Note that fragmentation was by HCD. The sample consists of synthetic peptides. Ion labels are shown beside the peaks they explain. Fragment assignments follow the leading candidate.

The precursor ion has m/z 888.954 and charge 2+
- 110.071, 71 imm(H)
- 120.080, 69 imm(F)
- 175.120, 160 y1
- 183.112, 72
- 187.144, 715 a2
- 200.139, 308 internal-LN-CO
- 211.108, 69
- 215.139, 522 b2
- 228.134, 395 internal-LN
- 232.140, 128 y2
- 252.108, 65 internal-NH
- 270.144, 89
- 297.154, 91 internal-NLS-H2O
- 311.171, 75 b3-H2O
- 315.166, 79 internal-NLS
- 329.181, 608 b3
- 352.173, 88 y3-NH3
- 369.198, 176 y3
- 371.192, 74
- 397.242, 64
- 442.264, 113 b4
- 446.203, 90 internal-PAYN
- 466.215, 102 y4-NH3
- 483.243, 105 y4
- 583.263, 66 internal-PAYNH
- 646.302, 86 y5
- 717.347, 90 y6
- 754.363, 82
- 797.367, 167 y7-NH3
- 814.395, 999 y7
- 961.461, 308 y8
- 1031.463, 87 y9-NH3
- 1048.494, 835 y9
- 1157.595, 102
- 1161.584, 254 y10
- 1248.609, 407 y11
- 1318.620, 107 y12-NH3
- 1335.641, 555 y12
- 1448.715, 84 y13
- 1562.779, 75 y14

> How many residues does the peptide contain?
16 residues in total.

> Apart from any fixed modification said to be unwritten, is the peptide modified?
No, none.

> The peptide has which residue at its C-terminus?
R, arginine.

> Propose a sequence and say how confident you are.
TLNLSSISFPAYNHGR (confidence 0.99)

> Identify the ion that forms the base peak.
The ion y7 gives the peak at m/z 814.395; it corresponds to the last 7 residues (PAYNHGR), charge 1+.